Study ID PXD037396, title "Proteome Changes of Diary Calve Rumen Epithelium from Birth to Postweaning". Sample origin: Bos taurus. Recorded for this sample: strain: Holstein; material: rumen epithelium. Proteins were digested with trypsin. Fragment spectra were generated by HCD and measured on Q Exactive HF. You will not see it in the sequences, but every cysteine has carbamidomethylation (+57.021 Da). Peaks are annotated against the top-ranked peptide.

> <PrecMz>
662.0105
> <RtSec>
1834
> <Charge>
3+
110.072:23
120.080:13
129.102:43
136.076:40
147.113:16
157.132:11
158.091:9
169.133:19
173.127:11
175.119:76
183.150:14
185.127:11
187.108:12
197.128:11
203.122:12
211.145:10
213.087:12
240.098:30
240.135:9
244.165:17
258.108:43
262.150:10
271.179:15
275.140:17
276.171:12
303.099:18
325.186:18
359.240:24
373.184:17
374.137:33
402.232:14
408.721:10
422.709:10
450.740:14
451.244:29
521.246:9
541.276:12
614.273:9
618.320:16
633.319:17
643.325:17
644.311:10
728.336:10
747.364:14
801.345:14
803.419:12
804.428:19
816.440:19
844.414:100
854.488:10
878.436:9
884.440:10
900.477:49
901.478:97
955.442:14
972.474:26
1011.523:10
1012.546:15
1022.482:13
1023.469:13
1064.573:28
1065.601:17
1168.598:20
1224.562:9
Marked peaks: 120.080: Imm-F | 158.091: y1-NH3 | 175.119: y1 | 276.171: b2 | 325.186: int(QPV) | 373.184: int(PFQ) | 408.721: b7 2+ | 422.709: y7 2+ | 541.276: int(PAPFQ) | 618.320: y5 | 747.364: y6 | 816.440: b7 | 844.414: y7 | 955.442: y8-NH3 | 972.474: y8 | 1168.598: y10
Best match: FKPAPFQPVQPEESQVR, probability 90%
Monoisotopic mass: 1983.0214 Da
Precursor error: -5.9 ppm
Intensity explained: 30%
Bond coverage: 7 of 16
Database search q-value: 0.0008
Source protein: Alpha-2-macroglobulin like 1 (A2ML1, F1MB32)
Protein positions: 718-734
Taxon: Bos taurus
Neutral mass: 1983.010 Da